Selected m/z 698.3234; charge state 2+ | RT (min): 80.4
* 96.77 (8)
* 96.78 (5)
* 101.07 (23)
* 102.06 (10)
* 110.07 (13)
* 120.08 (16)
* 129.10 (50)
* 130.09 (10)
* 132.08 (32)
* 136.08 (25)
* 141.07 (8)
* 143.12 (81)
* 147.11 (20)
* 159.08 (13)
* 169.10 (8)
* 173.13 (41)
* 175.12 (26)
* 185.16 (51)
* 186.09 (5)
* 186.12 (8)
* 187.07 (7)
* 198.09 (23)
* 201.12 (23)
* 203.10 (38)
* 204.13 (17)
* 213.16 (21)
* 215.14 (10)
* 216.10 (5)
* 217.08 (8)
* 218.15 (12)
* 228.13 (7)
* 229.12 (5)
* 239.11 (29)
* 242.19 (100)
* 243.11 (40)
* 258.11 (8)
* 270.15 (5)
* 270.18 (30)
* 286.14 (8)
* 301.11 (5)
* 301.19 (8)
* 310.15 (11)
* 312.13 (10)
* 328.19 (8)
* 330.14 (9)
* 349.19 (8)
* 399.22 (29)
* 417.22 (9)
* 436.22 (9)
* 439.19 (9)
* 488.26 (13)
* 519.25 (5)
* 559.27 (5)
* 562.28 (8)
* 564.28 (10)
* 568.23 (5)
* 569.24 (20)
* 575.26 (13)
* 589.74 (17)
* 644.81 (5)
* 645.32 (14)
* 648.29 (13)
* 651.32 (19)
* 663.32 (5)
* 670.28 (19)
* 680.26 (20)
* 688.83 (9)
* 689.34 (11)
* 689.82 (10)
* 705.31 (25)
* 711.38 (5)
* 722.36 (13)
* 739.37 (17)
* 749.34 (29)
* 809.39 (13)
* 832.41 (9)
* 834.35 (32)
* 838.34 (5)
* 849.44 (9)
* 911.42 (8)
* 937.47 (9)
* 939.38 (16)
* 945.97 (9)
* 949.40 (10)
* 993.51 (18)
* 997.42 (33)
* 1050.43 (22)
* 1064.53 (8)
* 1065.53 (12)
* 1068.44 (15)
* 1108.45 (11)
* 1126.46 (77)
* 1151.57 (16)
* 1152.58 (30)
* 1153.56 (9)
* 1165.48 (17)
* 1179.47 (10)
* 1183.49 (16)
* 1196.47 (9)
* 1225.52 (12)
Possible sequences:
1) (cam)-LVEYEGGGEETR: 0.75
Neutral mass: 1394.632 Da
Annotated peaks: 102.06 is imm E, 136.08 is imm Y, 143.12 is a1, 175.12 is y1, 242.19 is a2, 270.18 is b2, 301.11 is internal-EGGG, 399.22 is b3, 562.28 is b4, 648.29 is y6, 705.31 is y7, 834.35 is y8, 997.42 is y9, 1108.45 is y10-H2O, 1126.46 is y10, 1225.52 is y11

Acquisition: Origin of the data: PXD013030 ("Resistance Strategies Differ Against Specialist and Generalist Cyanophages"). Sample details: organism: Synechococcus; treatment: cyanophage infection. The digest was prepared with trypsin. Precursors were fragmented using HCD; instrument: Q Exactive.